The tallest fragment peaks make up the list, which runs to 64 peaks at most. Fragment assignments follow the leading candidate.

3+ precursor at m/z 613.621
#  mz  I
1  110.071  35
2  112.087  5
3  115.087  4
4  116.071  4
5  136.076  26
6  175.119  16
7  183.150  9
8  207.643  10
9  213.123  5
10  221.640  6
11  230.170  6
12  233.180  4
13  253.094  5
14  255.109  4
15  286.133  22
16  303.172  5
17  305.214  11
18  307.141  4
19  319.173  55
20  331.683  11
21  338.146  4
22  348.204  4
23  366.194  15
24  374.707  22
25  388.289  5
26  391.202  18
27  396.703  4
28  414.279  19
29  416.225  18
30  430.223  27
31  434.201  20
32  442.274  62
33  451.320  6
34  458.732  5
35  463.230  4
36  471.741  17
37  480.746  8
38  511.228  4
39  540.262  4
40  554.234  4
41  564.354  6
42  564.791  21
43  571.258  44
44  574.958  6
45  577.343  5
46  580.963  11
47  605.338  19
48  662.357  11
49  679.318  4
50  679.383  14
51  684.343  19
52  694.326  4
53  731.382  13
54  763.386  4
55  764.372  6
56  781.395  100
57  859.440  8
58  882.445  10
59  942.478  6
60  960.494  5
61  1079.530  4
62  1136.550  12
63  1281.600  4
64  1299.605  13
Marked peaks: immonium H at 110.071 | immonium R-NH3 at 112.087 | immonium Y at 136.076 | y1 at 175.119 | b1²⁺ at 221.640 | int(HD) at 253.094 | y5²⁺ at 286.133 | b2²⁺ at 303.172 | whole tag at 305.214 | y3 at 319.173 | b3²⁺ at 331.683 | int(PLH) at 348.204 | b4-H3PO4²⁺ at 366.194 | y7²⁺ at 391.202 | a1 at 414.279 | b5-H3PO4²⁺ at 430.223 | y4 at 434.201 | b1 at 442.274 | int(PLHD) at 463.230 | b6-H3PO4²⁺ at 480.746 | y10-H3PO4²⁺ at 540.262 | y5-NH3 at 554.234 | y5 at 571.258 | a2 at 577.343 | precursor-H3PO4³⁺ at 580.963 | b2 at 605.338 | b3 at 662.357 | y6 at 684.343 | b9-H2O²⁺ at 694.326 | b4-H3PO4 at 731.382 | y7-H2O at 763.386 | y7-NH3 at 764.372 | y7 at 781.395 | b5-H3PO4 at 859.440 | y8 at 882.445 | b6-H3PO4 at 960.494 | y10-H3PO4 at 1079.530 | y11-H3PO4 at 1136.550 | y12-H3PO4 at 1299.605
Proposed sequence: [TMTpro]-HYGS[Phospho]QTPLHDGSR
ID confidence: 99%
PTMs: a TMTpro tag on the N-terminus and phosphorylation on S4
Calculated mass: 1837.8433 Da
Explained intensity: 77%
From protein: Transcription elongation factor SPT5 (SUPT5H, O00267)
Protein positions: 801-813
Termini: one end was not made by the enzyme

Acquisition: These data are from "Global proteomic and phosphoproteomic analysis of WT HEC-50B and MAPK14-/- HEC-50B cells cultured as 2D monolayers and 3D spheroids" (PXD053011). Taxonomy: Homo sapiens. Sample details: strain: HEC-50B; material: cells; time: 12 days culture; extract: phosphopeptides (Fe-NTA enrichment); mixed conditions: wild type and MAPK14 knockout, 2D monolayer and 3D spheroid; fraction: 2. Digestion: trypsin. Setup: Orbitrap Exploris 480, HCD.